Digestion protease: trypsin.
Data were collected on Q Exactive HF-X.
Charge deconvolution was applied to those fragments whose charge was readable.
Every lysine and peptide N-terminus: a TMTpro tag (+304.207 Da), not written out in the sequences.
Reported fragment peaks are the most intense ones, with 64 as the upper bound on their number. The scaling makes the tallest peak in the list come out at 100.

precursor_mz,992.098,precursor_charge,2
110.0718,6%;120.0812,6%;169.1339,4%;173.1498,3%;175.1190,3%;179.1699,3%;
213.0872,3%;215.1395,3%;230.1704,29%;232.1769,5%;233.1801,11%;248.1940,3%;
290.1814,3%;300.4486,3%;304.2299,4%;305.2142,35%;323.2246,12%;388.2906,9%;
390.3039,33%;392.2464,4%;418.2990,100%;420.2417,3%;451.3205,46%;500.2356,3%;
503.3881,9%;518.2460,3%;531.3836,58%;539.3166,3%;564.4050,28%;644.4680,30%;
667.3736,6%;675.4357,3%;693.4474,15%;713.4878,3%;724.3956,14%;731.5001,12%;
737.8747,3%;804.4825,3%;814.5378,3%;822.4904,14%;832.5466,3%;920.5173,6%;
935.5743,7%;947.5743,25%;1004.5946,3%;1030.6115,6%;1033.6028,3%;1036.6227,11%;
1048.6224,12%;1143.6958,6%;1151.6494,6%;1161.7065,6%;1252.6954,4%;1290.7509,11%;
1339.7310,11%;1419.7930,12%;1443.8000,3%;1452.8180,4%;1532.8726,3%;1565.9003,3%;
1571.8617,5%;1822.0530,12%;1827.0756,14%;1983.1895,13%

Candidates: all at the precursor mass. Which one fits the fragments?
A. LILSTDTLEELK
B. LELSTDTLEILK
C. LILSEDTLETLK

Answer: A
b and y ions that find a matching peak: 22 for A, 6 for B and 12 for C.

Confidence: 99%
Fragment matches:
ion	m/z
internal-TL	215.14
cleaved tag	305.21
a1	390.30
b1	418.30
y1	451.32
a2	503.39
b2	531.38
y2	564.41
b3	644.47
y3-18	675.44
y3	693.45
b4-18	713.49
b4	731.50
y4-18	804.48
b5-18	814.54
y4	822.49
b5	832.55
y5	935.57
b6	947.57
b7-18	1030.61
y6	1036.62
b7	1048.62
b8-18	1143.70
y7	1151.65
b8	1161.71
y8	1252.70
b9	1290.75
y9	1339.73
b10	1419.79
y10	1452.82
b11	1532.87
y11	1565.90
precursor	1983.19